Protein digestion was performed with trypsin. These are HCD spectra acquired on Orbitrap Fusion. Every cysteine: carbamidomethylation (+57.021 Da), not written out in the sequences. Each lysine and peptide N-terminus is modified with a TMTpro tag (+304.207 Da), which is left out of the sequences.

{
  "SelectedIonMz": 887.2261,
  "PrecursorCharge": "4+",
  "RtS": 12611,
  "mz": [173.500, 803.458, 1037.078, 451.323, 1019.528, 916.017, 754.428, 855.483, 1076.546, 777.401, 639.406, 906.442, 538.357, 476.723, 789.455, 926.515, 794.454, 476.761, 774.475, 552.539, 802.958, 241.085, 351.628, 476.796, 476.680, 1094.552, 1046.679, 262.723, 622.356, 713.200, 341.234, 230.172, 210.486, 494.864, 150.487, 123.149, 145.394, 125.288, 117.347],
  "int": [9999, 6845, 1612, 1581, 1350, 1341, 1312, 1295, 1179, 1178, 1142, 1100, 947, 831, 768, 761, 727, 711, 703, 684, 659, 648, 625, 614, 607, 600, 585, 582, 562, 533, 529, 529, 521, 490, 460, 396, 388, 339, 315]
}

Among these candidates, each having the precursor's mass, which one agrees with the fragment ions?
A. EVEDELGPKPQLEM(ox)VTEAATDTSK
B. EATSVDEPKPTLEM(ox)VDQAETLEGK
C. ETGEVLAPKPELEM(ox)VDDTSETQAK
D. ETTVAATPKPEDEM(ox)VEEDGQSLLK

A, that is, EVEDELGPKPQLEM(ox)VTEAATDTSK. A count of matched b and y ions gives 13 for A, 1 for B, 1 for C and 1 for D.

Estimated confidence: almost certain
Fragment ions: 451.32 y1+ +K | 538.36 y2+ +S | 639.41 y3+ +T | 754.43 y4+ +D | 855.48 y5+ +T | 926.52 y6+ +A | 777.40 b4+ | 906.44 b5+ +E | 1019.53 b6+ +L | 1076.55 b7+ +G | 803.46 b9++ +PK | 916.02 b11++ +PQ | 1037.08 b13++ +LE | 794.45 b9-H2O++